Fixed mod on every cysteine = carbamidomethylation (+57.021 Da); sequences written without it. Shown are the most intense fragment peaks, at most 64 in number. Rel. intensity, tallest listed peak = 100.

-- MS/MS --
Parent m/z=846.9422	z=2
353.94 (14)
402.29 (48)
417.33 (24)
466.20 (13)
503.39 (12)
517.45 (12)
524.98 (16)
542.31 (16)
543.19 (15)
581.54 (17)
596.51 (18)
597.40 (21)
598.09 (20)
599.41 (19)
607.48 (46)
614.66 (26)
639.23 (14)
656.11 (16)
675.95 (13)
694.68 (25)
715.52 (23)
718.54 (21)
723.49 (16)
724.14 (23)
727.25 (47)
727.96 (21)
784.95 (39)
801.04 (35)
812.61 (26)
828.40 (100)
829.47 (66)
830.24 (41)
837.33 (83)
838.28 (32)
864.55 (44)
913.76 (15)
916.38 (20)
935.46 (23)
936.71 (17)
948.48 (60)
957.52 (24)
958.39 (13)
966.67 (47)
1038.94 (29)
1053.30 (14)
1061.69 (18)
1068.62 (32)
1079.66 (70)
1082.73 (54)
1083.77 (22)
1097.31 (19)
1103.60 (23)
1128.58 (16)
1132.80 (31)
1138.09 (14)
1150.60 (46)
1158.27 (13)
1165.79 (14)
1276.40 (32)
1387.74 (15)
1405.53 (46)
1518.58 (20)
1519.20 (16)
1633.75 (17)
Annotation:
mz,ion
417.33,y3
607.48,y4
837.33,y6
966.67,y7
1079.66,y8
1150.60,y9
727.25,b7
957.52,b9
1405.53,b12
596.51,b6-H2O
597.40,b6-NH3
1068.62,b10-H2O
1387.74,b12-H2O
402.29,a4
958.39,b9+i
Peptide: SLQTLALETEW[+3.9949]ELR 0.90
Calculated mass: 1691.8730 Da
Precursor error: -1.9 ppm
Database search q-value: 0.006
Protein match: ER membrane protein complex subunit 1 (EMC1, Q8N766)
Location: 244-257
Species: Homo sapiens
Order not fixed by the main ion series: S1-L5, L13-R14

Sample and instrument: The biological source of the sample is Homo sapiens. For digestion, trypsin was used. Fragment masses are of low resolution, good to about 0.5 m/z.